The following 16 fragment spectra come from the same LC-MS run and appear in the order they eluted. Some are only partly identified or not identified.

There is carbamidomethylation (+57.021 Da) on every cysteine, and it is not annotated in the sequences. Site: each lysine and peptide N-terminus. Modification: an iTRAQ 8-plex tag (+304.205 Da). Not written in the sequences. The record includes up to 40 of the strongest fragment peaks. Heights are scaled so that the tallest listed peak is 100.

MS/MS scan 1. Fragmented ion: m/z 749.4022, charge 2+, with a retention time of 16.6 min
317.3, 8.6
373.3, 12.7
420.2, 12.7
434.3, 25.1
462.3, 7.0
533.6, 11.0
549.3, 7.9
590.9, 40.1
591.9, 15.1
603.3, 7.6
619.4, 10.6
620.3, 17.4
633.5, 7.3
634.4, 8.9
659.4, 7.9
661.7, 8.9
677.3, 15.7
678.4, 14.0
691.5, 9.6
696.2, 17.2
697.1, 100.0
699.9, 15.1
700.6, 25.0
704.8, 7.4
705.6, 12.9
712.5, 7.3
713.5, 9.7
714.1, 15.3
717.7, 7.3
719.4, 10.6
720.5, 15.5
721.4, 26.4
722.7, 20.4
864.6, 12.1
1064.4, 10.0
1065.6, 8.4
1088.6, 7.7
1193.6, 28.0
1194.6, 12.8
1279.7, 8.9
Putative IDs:
1. EAEKNPDS, 0.70
2. none of these, 0.30
Peak identities: 697.1 -> b(7)++; 590.9 -> b(5)++; 434.3 -> b(1); 864.6 -> y(5); 1064.4 -> y(7); 634.4 -> b(3); 1065.6 -> y(7) iso1

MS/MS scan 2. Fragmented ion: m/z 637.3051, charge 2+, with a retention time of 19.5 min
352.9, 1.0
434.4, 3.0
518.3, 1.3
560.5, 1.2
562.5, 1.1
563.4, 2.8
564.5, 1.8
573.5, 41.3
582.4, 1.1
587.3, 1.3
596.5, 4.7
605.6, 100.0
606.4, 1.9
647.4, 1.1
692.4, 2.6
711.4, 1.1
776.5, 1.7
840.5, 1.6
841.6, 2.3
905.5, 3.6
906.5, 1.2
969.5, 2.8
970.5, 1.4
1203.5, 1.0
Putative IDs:
1. EEEM[Oxidation]M[Oxidation]IR, 0.90
Peak identities: 434.4 -> b(1); 563.4 -> b(2); 969.5 -> b(5)-NH3; 692.4 -> b(3); 970.5 -> b(5)-NH3 iso1

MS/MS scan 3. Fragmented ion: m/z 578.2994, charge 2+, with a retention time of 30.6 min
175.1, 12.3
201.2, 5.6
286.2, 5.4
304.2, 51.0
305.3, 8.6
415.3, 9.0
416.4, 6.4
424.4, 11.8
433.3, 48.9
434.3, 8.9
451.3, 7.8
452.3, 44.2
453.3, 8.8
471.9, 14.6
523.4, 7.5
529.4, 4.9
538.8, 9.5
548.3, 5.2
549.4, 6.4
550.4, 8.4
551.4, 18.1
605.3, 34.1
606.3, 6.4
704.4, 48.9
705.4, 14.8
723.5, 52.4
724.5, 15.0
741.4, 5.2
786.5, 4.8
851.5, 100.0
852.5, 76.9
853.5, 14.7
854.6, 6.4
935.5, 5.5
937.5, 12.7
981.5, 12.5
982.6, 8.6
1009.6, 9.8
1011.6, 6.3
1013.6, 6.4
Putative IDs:
1. FVGDEER, 0.99
Peak identities: 723.5 -> b(4); 304.2 -> y(2); 433.3 -> y(3); 704.4 -> y(6); 452.3 -> b(1); 605.3 -> y(5); 551.4 -> b(2); 724.5 -> b(4) iso1; 981.5 -> b(6); 175.1 -> y(1); 424.4 -> a(1); 415.3 -> y(3)-H2O; 434.3 -> y(3) iso1; 453.3 -> b(1) iso1; 982.6 -> b(6) iso1; 523.4 -> a(2); 606.3 -> y(5) iso1; 286.2 -> y(2)-H2O; 548.3 -> y(4)

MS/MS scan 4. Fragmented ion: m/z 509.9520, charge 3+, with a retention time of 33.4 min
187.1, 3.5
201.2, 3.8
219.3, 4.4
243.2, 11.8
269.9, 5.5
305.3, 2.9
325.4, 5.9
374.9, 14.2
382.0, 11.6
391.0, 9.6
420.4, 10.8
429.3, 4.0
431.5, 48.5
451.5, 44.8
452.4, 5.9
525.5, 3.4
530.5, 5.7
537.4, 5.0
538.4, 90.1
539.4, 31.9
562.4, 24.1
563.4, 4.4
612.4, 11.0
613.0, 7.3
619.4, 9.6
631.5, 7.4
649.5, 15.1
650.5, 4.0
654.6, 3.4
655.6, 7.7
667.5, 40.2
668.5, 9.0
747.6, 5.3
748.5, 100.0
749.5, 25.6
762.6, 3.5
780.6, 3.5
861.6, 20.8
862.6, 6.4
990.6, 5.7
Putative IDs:
1. DAAGELESK, 0.95
Peak identities: 748.5 -> b(5); 538.4 -> y(2); 431.5 -> b(6)++; 451.5 -> y(1); 667.5 -> y(3); 749.5 -> b(5) iso1; 562.4 -> b(3); 861.6 -> b(6); 649.5 -> y(3)-H2O; 374.9 -> b(5)++; 382.0 -> y(4)-H2O++; 420.4 -> b(1); 619.4 -> b(4); 391.0 -> y(4)++; 668.5 -> y(3) iso1; 862.6 -> b(6) iso1; 452.4 -> y(1) iso1; 530.5 -> b(8)-H2O++; 990.6 -> b(7); 269.9 -> y(2)++; 563.4 -> b(3) iso1; 762.6 -> y(4)-H2O; 780.6 -> y(4)

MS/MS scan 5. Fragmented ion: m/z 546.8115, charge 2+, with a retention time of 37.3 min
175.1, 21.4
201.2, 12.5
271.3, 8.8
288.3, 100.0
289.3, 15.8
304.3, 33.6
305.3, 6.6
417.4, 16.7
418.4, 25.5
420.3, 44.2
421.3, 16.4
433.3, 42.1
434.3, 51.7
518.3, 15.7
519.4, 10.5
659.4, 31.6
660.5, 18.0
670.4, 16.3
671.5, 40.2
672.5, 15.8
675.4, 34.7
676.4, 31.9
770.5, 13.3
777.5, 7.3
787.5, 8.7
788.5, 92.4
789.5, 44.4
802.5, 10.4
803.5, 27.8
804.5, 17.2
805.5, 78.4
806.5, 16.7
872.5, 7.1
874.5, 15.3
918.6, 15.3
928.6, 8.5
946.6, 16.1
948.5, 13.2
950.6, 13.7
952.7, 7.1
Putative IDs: none found

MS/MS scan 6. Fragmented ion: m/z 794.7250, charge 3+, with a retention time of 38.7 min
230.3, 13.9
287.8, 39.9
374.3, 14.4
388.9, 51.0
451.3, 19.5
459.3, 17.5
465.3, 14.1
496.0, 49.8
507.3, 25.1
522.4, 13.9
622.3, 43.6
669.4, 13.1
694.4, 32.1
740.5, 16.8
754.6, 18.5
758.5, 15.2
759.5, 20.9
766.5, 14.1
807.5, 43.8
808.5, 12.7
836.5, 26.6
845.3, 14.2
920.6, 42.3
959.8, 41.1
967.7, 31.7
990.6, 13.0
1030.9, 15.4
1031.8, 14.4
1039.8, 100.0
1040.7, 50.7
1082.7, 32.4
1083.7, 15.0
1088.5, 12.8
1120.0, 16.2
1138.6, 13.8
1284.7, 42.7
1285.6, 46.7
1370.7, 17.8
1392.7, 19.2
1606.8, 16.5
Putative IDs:
1. CTQIINGSVDVDSDDRQR, 0.99
Peak identities: 388.9 -> y(6)++; 496.0 -> y(8)++; 807.5 -> b(4); 920.6 -> b(5); 959.8 -> y(17)++; 287.8 -> y(4)++; 694.4 -> b(3); 1392.7 -> b(10); 459.3 -> y(3); 1606.8 -> b(12); 758.5 -> y(6)-H2O; 845.3 -> y(15)++; 465.3 -> b(1); 230.3 -> y(3)++; 990.6 -> y(8); 1088.5 -> y(9)-NH3; 808.5 -> b(4) iso1

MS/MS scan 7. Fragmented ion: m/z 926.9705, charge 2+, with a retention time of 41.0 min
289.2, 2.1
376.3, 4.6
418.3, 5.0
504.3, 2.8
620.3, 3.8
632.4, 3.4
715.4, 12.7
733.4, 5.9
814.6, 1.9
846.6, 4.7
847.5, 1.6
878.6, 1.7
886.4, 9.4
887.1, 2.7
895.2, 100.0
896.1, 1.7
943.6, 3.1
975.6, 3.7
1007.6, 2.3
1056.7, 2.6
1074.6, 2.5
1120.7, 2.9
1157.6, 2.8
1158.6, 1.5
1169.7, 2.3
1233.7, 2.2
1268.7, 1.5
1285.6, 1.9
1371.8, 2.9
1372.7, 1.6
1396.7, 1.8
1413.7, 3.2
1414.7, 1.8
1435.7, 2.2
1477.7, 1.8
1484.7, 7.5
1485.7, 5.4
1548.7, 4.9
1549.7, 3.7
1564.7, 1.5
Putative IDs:
1. AQQM[Oxidation]VEILSDENR, 0.99
Peak identities: 715.4 -> y(6)-H2O; 733.4 -> y(6); 418.3 -> y(3); 846.6 -> y(7); 376.3 -> b(1); 620.3 -> y(5); 975.6 -> y(8); 632.4 -> b(3); 1120.7 -> b(7); 504.3 -> b(2); 1056.7 -> y(9)-H2O; 1074.6 -> y(9); 1007.6 -> b(6); 1435.7 -> b(10); 1233.7 -> b(8); 289.2 -> y(2); 878.6 -> b(5); 847.5 -> y(7) iso1

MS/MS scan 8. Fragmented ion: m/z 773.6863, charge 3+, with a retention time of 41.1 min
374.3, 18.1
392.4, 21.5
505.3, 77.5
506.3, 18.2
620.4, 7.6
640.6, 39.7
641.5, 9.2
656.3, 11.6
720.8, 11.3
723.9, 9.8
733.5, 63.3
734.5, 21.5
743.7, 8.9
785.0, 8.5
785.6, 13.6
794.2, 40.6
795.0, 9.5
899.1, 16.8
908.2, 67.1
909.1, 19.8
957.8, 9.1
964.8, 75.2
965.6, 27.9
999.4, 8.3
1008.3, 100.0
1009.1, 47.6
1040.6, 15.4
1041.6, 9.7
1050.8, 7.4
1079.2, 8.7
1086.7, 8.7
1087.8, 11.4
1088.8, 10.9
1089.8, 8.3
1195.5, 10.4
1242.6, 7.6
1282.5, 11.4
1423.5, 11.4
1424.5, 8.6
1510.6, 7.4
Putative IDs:
1. SPCYIDRDCDLDVACR, 0.90
Peak identities: 505.3 -> y(4); 964.8 -> y(15)++; 908.2 -> b(12)++; 733.5 -> y(6); 794.2 -> b(10)++; 640.6 -> y(10)++; 734.5 -> y(6) iso1; 392.4 -> b(1); 506.3 -> y(4) iso1; 899.1 -> b(12)-H2O++; 1040.6 -> b(6); 656.3 -> b(8)++; 1041.6 -> b(6) iso1; 957.8 -> b(13)++; 785.0 -> b(10)-H2O++; 620.4 -> y(5)

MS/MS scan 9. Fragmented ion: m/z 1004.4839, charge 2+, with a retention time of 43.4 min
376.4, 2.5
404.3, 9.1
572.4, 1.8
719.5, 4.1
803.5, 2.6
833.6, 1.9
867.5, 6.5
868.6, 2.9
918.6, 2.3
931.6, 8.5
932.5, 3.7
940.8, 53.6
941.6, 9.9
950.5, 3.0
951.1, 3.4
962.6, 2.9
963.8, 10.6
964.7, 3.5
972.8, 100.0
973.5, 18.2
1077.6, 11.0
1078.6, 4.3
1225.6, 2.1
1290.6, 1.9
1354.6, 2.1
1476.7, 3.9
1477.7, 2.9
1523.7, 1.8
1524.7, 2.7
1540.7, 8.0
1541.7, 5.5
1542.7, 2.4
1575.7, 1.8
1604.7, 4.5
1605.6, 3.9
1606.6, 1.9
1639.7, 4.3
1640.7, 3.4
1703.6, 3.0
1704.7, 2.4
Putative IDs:
1. VSVENEDSYM[Oxidation]LVM[Oxidation]R, 0.90
Peak identities: 1077.6 -> b(7); 404.3 -> b(1); 931.6 -> y(7); 1604.7 -> y(13); 1078.6 -> b(7) iso1; 719.5 -> b(4); 1605.6 -> y(13) iso1; 932.5 -> y(7) iso1; 962.6 -> b(6); 376.4 -> a(1); 833.6 -> b(5); 572.4 -> b(3)-H2O

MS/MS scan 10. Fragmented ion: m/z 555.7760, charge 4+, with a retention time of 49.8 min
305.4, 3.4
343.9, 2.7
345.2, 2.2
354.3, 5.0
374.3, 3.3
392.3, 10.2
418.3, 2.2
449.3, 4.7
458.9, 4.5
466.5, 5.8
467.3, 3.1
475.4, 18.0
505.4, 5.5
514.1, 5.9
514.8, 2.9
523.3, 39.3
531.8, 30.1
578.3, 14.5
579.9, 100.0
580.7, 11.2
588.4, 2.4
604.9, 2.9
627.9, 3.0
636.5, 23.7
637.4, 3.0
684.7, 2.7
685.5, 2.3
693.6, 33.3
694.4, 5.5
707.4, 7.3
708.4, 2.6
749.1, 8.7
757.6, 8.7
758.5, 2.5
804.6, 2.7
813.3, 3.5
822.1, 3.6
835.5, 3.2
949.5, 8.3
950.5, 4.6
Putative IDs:
1. SGEEQNLIEDDFHNLR, 0.99
Peak identities: 579.9 -> y(9)++; 523.3 -> y(8)++; 693.6 -> y(11)++; 531.8 -> b(7)++; 636.5 -> y(10)++; 475.4 -> b(6)++; 578.3 -> b(3); 392.3 -> b(1); 757.6 -> y(12)++; 949.5 -> b(6); 707.4 -> b(4); 449.3 -> b(2); 950.5 -> b(6) iso1; 458.9 -> y(7)++; 822.1 -> y(13)++; 835.5 -> b(5); 708.4 -> b(4) iso1; 588.4 -> b(8)++

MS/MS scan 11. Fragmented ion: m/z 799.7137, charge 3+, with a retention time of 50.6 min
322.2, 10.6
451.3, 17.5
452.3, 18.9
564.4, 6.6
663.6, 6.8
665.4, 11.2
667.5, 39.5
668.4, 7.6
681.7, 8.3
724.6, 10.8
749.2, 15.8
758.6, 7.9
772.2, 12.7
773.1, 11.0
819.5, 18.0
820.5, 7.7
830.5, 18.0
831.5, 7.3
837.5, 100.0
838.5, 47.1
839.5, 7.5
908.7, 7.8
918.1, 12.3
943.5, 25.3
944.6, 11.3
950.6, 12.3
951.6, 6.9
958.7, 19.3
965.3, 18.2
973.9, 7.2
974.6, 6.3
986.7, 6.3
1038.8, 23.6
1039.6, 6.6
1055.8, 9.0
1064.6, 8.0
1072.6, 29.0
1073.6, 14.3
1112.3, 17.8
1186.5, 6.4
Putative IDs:
1. M[Oxidation]SQYLENM[Oxidation]NIGDTIEFR, 0.99
Peak identities: 837.5 -> y(7); 838.5 -> y(7) iso1; 667.5 -> b(8)++ or b(3); 1072.6 -> b(6); 943.5 -> b(5); 1038.8 -> b(15)++; 452.3 -> b(1); 819.5 -> y(7)-H2O; 830.5 -> b(4); 1112.3 -> b(16)++; 451.3 -> y(3); 1073.6 -> b(6) iso1; 772.2 -> b(10)-H2O++; 950.6 -> y(8); 944.6 -> b(5) iso1; 665.4 -> y(5); 724.6 -> b(9)++; 322.2 -> y(2); 1064.6 -> y(9); 908.7 -> b(13)-H2O++; 831.5 -> b(4) iso1; 951.6 -> y(8) iso1; 663.6 -> y(11)++; 564.4 -> y(4); 1186.5 -> b(7)

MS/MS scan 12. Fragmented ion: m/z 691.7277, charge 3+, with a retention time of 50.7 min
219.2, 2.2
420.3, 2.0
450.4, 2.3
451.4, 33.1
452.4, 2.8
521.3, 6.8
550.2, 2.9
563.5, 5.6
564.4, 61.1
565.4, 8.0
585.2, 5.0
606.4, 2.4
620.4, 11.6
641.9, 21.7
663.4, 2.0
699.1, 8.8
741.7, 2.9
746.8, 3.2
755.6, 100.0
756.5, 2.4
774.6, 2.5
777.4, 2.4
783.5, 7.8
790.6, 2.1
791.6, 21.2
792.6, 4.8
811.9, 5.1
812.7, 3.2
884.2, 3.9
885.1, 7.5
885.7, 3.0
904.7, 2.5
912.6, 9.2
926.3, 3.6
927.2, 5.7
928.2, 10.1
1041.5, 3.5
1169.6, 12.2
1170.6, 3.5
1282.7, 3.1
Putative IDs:
1. DTVYEEQINILK, 0.99
Peak identities: 755.6 -> b(10)++; 564.4 -> y(2); 451.4 -> y(1); 641.9 -> b(8)++; 791.6 -> y(4); 1169.6 -> b(7); 620.4 -> b(3); 912.6 -> b(5); 699.1 -> b(9)++; 565.4 -> y(2) iso1; 783.5 -> b(4); 521.3 -> b(2); 811.9 -> b(11)++; 585.2 -> b(7)++; 792.6 -> y(4) iso1; 1041.5 -> b(6); 1170.6 -> b(7) iso1; 1282.7 -> b(8); 452.4 -> y(1) iso1; 904.7 -> y(5); 774.6 -> y(4)-NH3; 420.3 -> b(1)

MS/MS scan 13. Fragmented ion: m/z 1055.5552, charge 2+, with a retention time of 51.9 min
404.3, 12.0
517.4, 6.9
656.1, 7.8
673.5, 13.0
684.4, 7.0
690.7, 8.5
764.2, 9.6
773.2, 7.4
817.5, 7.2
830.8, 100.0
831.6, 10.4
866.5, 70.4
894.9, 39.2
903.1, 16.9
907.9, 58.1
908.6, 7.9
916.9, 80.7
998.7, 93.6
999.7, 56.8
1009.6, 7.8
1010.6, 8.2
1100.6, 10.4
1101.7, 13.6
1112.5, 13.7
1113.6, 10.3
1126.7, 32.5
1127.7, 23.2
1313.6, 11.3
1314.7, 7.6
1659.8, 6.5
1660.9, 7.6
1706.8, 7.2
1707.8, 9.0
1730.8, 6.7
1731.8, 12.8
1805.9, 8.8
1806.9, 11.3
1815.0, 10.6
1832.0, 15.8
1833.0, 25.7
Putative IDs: no peptide assigned

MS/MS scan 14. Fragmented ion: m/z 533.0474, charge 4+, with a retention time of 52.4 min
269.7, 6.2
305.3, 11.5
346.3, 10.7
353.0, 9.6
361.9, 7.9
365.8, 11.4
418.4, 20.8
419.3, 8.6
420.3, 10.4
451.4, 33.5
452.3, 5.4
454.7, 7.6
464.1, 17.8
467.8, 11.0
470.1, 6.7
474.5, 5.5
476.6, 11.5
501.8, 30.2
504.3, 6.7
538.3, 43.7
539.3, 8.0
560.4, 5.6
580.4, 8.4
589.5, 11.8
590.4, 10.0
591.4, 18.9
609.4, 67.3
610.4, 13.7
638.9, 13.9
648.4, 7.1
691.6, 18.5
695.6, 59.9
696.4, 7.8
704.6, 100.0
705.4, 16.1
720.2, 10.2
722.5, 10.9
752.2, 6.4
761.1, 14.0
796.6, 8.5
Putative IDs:
1. LSTVDMTGVPTLANLHR, 0.60
2. IGNTGGM[Oxidation]LDNILASK as its M+1 isotope, 0.15
3. none of these, 0.25
Peak identities, assuming the first: 418.4 -> b(1)

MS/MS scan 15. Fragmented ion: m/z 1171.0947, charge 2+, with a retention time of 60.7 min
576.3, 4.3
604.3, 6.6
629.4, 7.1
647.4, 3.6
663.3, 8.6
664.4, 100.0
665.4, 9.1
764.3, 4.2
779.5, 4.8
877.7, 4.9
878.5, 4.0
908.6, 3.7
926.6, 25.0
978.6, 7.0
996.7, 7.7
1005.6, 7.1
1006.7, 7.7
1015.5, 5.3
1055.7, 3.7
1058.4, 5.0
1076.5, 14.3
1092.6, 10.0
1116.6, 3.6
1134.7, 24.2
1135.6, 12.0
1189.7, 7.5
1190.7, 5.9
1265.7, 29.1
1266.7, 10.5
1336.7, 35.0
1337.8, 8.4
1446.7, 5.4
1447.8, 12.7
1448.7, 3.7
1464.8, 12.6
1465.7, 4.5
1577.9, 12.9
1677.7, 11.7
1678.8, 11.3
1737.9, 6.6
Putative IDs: unidentified

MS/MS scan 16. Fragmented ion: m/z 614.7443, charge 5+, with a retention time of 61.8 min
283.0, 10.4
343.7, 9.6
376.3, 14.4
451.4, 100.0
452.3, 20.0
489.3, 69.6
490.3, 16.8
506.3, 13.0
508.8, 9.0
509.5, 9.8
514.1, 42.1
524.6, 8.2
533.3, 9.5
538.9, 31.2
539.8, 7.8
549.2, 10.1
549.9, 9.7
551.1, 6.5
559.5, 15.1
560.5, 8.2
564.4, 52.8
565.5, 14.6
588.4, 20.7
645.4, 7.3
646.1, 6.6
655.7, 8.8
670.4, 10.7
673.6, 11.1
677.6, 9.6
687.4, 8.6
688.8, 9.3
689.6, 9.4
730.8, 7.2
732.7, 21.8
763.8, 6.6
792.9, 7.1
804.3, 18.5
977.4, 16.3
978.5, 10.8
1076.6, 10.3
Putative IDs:
1. ALPDM[Oxidation]EVVGLNFSSATTPELLLK, 0.99
Peak identities: 451.4 -> y(1); 489.3 -> b(2); 564.4 -> y(2); 538.9 -> b(7)++; 732.7 -> y(11)++; 452.3 -> y(1) iso1; 804.3 -> b(12)++; 490.3 -> b(2) iso1; 977.4 -> b(6) or b(16)++; 559.5 -> y(7)++; 565.5 -> y(2) iso1; 376.3 -> b(1); 283.0 -> y(2)++; 1076.6 -> b(7); 677.6 -> y(3); 508.8 -> y(6)++; 645.4 -> y(9)++; 730.8 -> b(11)++

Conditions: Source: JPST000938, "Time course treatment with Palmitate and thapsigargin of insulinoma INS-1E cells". organism=Rattus rattus. Recorded for this sample: material: INS-1E insulinoma cells; strain: INS-1E. Protein digestion was performed with trypsin. Spectra were acquired by CID fragmentation; the instrument was LTQ Orbitrap Velos. Low-resolution MS/MS; allow 0.5 m/z on fragment masses.